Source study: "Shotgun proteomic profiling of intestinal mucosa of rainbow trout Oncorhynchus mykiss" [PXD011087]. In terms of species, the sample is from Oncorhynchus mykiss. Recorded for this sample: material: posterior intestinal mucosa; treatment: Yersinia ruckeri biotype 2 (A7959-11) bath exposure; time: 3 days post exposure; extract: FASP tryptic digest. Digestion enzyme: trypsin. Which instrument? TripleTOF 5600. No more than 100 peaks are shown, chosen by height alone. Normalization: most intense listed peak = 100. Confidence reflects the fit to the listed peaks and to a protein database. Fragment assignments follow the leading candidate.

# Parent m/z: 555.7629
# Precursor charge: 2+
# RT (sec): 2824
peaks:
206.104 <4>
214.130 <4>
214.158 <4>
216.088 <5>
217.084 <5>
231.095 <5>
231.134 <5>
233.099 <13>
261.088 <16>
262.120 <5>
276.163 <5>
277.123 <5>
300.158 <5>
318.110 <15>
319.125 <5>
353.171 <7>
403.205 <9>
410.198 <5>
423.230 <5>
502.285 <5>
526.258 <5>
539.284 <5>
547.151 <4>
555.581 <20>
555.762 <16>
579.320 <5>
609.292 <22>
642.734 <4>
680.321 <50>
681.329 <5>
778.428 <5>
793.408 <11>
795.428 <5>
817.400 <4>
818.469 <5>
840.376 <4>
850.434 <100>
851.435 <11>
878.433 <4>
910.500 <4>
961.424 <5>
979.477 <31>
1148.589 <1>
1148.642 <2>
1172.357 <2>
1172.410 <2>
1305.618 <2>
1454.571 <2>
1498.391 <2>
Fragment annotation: y3 +FEK at 423.230; y5 +GE at 609.292; y6 +A at 680.321; y7 +L at 793.408; y8 +G at 850.434; y9 +E at 979.477; b2 +ME at 261.088; b3 +G at 318.110; a2 at 233.099; parent^2 at 555.762; int EGL at 300.158; y6 isotope at 681.329; y8 isotope at 851.435
Best hit: MEGLAGEFEK
Confidence: high
Elemental formula: C48H75N11O17S
Monoisotopic mass: 1109.5063 Da
Precursor error: +4.4 ppm
Intensity explained: 64%
Cleavages seen: 6 of 9
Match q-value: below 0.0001
Residues whose order the peaks leave open: G6-E7, F8-K10